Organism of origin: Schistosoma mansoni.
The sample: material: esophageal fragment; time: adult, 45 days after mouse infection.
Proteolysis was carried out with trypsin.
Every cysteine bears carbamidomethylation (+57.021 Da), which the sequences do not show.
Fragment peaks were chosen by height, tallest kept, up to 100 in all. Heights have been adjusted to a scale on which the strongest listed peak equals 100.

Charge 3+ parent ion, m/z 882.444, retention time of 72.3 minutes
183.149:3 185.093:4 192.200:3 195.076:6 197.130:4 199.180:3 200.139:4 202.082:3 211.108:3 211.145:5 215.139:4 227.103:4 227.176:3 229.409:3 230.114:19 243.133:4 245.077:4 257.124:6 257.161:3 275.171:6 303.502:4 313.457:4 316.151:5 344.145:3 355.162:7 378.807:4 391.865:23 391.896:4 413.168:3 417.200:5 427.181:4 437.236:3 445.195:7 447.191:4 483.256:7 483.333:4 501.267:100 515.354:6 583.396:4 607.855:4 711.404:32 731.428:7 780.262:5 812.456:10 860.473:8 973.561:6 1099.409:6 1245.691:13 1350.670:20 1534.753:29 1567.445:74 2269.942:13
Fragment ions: y2 +QK = 275.171; y4 +PE = 501.267; y6 +PI = 711.404; y7 +T = 812.456; b3 +LSD = 316.151; b4 +E = 445.195; y2-H2O = 257.161; y4-H2O = 483.256; b4-H2O = 427.181; a4 = 417.200; DEV internal = 344.145; PEQ internal = 355.162
Likeliest peptide: LSDEVAEIETSLM(+15.99)QGTLTPIPEQK
Probability correct: 0.90
Molecular formula: C113H189N27O43S | Theoretical neutral mass: 2644.3153 Da | Explained intensity: 36% | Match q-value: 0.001 | Observed mass: 2644.310 Da